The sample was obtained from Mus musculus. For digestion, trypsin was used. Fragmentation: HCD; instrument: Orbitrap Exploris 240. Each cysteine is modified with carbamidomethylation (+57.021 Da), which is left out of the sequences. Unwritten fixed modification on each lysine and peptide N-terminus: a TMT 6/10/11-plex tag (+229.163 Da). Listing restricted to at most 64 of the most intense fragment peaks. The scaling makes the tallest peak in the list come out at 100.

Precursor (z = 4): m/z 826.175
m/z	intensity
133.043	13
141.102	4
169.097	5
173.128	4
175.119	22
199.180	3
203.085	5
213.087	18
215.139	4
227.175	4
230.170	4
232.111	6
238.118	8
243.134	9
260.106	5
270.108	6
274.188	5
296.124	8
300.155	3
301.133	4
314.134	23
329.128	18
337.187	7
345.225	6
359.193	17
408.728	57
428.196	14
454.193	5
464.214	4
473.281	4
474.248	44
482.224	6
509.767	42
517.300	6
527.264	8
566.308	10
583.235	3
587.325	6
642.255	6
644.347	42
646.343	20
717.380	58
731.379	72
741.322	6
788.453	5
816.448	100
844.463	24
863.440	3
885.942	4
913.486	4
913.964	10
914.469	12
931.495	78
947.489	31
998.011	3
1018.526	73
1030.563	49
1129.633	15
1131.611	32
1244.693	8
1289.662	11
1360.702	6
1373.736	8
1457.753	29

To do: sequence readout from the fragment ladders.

The 4+ precursor ion, m/z 826.175, has neutral mass 3300.671 Da.

y ladder, read from the C-terminal end, beginning with water plus a proton (19.018):
y1 175.119: +156.101 = R
y2 274.188: +99.069 = V
y3 345.225: +71.037 = A
y4 473.281: +128.056 = Q
y5 587.325: +114.044 = N
y6 644.347: +57.022 = G
y7 731.379: +87.032 = S
y8 844.463: +113.084 = L/I
y9 931.495: +87.032 = S
y10 1030.563: +99.068 = V
y11 1129.633: +99.070 = V
y12 1289.662: +160.029 = C(+57.02)
y13 1360.702: +71.040 = A
y14 1457.753: +97.051 = P
Final y -> MH+: 1843.93 = a gap, not read here

b series from the N-terminal end, starting value H+ (1.007):
b? 517.300: +516.293 = a mass that would fit M + R, or T + W, after taking off the terminal +229.16
b? 646.343: +129.043 = E
b? 717.380: +71.037 = A
b? 816.448: +99.068 = V
b? 947.489: +131.041 = M
b? 1018.526: +71.037 = A
b? 1131.611: +113.085 = L/I
b? 1244.693: +113.082 = L/I
b? 1373.736: +129.043 = E

The complement of y 1457.753 lies 471.20 from b 1373.736: a gap, not read here

Together the steps give {516.293}EAVMALLE{471.20}PACVVSLSGNQAVR, with each open stretch written as its mass. Mass does not tell L from I, so L stands for either.

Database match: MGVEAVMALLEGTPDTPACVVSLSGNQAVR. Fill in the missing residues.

Gap 516.293 -> (+229.16)-MGV (516.293)
Gap 471.20 -> GTPDT (471.197)
Whole peptide: calculated 3300.672 Da, measured 3300.671.

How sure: 0.99
Assignments: 175.119 is y1, 274.188 is y2, 345.225 is y3, 473.281 is y4, 587.325 is y5, 644.347 is y6, 731.379 is y7, 844.463 is y8, 931.495 is y9, 1030.563 is y10, 1129.633 is y11, 1289.662 is y12, 1360.702 is y13, 1457.753 is y14, 885.942 is y17^2, 517.300 is b3, 646.343 is b4, 717.380 is b5, 816.448 is b6, 947.489 is b7, 1018.526 is b8, 1131.611 is b9, 1244.693 is b10, 1373.736 is b11, 913.486 is y9-H2O, 914.469 is y9-NH3, 788.453 is a6, 141.102 is int. PA-CO, 169.097 is int. PA, 199.180 is int. LL-CO, 203.085 is int. MA, 213.087 is int. PD, 215.139 is int. LE-CO, 227.175 is int. LL, 232.111 is int. CV-CO, 243.134 is int. LE, 260.106 is int. CV, 296.124 is int. TPD-H2O, 300.155 is int. VEA, 314.134 is int. TPD, 329.128 is int. PAC, 428.196 is int. PACV, 482.224 is int. PDTPA, 527.264 is int. PACVV, 642.255 is int. PDTPAC, 133.043 is Imm-C(cam), 230.170 is cleaved tag